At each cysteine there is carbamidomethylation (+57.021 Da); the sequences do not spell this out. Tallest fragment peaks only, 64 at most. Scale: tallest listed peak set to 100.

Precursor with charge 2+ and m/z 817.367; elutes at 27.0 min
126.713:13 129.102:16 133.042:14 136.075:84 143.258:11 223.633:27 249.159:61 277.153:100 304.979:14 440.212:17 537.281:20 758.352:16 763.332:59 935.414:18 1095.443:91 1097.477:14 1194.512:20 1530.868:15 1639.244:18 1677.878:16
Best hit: LYYVCTAPHCGHR
Chance of being right: 90%
Mods: only the fixed ones | Elemental formula: C71H104N22O19S2 | Monoisotopic mass: 1632.7290 Da | Share of listed intensity explained: 72% | Cleavages seen: 5 of 12 | Protein: DNA-directed RNA polymerase II subunit RPB9 (Polr2i, P60898) | Protein's organism: Mus musculus | Neutral mass: 1632.719 Da
Peak assignments: {"763.332": "y(6)", "935.414": "y(8)", "1095.443": "y(9)", "1194.512": "y(10)", "277.153": "b(2)", "440.212": "b(3)", "249.159": "a(2)", "133.042": "C(cam) immonium", "136.075": "Y immonium"}

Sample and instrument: Sample species: Mus musculus. Peptides were generated by digestion with trypsin. The measurements used Q Exactive HF as the mass spectrometer and HCD for fragmentation.